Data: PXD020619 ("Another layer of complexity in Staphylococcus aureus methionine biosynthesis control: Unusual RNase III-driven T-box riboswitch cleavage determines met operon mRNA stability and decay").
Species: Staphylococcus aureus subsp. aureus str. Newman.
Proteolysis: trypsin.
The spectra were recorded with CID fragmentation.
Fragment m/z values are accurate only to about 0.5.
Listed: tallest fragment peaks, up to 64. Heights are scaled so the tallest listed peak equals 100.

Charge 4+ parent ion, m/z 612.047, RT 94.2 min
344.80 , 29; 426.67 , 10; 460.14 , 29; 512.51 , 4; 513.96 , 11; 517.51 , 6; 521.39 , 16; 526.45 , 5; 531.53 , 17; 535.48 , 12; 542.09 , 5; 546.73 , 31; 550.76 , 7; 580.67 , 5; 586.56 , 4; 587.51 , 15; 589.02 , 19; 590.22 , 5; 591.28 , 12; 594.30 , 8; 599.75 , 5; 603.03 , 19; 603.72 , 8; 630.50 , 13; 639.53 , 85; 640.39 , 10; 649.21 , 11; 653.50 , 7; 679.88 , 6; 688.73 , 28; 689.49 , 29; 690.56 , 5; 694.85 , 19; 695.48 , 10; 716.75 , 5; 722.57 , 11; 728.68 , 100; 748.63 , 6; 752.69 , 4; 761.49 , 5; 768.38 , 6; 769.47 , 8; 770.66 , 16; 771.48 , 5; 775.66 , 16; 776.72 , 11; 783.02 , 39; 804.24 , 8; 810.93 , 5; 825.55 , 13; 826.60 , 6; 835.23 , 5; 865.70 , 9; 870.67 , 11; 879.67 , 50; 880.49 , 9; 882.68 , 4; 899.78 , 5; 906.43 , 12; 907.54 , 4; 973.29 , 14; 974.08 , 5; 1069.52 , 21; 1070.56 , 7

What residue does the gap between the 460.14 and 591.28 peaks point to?
Gap 131.14: methionine (M), residue mass 131.04.

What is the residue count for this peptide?
Residue count: 20.

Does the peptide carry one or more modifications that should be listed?
None to report.

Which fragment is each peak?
[(460.14, "y4"), (591.28, "y5"), (344.80, "y6^2"), (825.55, "y7"), (531.53, "y9^2"), (589.02, "y10^2"), (639.53, "y11^2"), (770.66, "y13^2"), (835.23, "y14^2"), (973.29, "y16^2"), (649.21, "y16^3"), (694.85, "y17^3"), (728.68, "y18^3"), (783.02, "y19^3"), (906.43, "b7"), (1069.52, "b8"), (535.48, "b8^2"), (810.93, "b13^2"), (879.67, "b14^2"), (870.67, "b14-H2O^2"), (826.60, "y7 M+1"), (1070.56, "b8 M+1")]

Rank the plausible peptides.
VYTHFEEYVTDHVHPMTALR [99%]

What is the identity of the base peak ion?
The ion y18^3 gives the peak at m/z 728.68; it corresponds to the last 18 residues (THFEEYVTDHVHPMTALR), charge 3+.